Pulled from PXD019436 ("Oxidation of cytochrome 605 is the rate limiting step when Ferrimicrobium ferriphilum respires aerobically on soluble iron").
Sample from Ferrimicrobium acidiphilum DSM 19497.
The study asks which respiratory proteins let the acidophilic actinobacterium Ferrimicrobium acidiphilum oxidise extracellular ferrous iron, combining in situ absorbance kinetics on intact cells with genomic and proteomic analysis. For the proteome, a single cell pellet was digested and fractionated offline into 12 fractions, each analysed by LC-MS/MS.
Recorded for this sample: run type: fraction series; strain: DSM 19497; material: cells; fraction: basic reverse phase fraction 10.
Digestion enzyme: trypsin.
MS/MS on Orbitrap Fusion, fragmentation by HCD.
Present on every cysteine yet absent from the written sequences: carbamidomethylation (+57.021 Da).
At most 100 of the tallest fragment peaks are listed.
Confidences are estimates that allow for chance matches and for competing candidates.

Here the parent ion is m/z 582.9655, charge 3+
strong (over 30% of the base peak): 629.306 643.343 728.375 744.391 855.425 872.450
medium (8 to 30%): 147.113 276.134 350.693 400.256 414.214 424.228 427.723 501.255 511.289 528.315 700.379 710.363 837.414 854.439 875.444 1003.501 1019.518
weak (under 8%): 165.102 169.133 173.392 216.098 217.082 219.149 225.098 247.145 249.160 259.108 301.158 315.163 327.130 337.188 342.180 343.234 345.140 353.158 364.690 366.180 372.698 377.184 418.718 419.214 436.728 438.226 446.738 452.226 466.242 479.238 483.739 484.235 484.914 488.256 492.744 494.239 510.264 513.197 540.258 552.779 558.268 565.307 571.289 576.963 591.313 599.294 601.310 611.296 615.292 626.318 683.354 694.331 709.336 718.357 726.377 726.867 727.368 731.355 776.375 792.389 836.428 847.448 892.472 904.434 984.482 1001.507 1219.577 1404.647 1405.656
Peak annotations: 147.113 (y1) | 216.098 (internal SGA) | 217.082 (internal TD) | 219.149 (internal VF-CO) | 225.098 (internal HS) | 247.145 (internal VF) | 249.160 (a2) | 276.134 (internal FQ) | 327.130 (internal QTD-H2O) | 343.234 (y3) | 345.140 (internal QTD) | 353.158 (internal HSGA) | 364.690 (b7(2+)) | 372.698 (y7(2+)) | 377.184 (internal FQT) | 400.256 (y4) | 414.214 (b3) | 427.723 (y8-H2O(2+)) | 436.728 (y8(2+)) | 438.226 (b8(2+)) | 510.264 (y9(2+)) | 511.289 (y5-NH3) | 528.315 (y5) | 540.258 (b5-H2O) | 552.779 (b10(2+)) | 558.268 (b5) | 576.963 (parent-H2O(3+)) | 601.310 (a6) | 611.296 (b6-H2O) | 626.318 (y6-NH3) | 629.306 (b6) | 643.343 (y6) | 700.379 (a7) | 710.363 (b7-H2O) | 726.377 (y7-H2O) | 726.867 (y14-H2O(2+)) | 727.368 (y7-NH3) | 728.375 (b7) | 744.391 (y7) | 847.448 (a8) | 854.439 (y8-H2O) | 855.425 (y8-NH3) | 872.450 (y8) | 875.444 (b8) | 1001.507 (y9-H2O) | 1003.501 (b9) | 1019.518 (y9) | 1219.577 (b11) | 1404.647 (b13) | 1405.656 (b13 13C)
What it could be:
* YLHSGAVFQTDQGPVK | firm, 99%
Formula: C79H119N21O24 | Error: +0.6 ppm | Share of listed intensity explained: 81% | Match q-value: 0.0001 | Taxon: Ferrimicrobium acidiphilum | Precursor neutral mass: 1745.875 Da | Residues the ladder does not order: Y1-H3, S4-G5, P14-V15